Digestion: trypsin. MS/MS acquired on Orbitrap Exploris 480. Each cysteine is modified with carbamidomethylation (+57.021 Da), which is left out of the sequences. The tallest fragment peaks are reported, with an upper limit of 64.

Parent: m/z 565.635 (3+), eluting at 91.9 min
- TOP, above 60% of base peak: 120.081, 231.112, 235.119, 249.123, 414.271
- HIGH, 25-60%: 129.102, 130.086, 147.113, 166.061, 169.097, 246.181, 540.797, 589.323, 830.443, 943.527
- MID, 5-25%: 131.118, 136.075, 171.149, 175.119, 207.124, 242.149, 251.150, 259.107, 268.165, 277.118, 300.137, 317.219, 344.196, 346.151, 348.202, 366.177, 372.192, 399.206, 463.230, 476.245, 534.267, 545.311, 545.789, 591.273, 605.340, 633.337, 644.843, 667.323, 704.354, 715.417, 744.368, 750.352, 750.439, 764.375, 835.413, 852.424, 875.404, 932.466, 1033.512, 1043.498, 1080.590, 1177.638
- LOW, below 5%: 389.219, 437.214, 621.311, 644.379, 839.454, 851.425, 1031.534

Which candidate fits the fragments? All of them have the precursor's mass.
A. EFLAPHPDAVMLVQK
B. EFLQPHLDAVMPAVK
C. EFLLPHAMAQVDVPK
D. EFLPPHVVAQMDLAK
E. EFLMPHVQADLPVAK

Option B.

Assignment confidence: confident, 99%
Peak annotations: y1 = 147.113 | y2 = 246.181 | y3 = 317.219 | y4 = 414.271 | y5 = 545.311 | y6 = 644.379 | y7 = 715.417 | y8 = 830.443 | y9 = 943.527 | y10 = 1080.590 | y10^2+ = 540.797 | y11 = 1177.638 | y11^2+ = 589.323 | b2 = 277.118 | y1-H2O = 129.102 | y1-NH3 = 130.086 | y12-NH3^2+ = 644.843 | b2-H2O = 259.107 | b3-H2O = 372.192 | b9-H2O = 1033.512 | a2 = 249.123 | int PA = 169.097 | int PH-CO = 207.124 | int PH = 235.119 | int LQ = 242.149 | int HL = 251.150 | int PAV = 268.165 | int MPA = 300.137 | int PHL = 348.202 | int HLD = 366.177 | int FLQ = 389.219 | int AVMP = 399.206 | int HLDA = 437.214 | int PHLD = 463.230 | int PHLDA = 534.267 | int PHLDAV = 633.337 | imm(F) = 120.081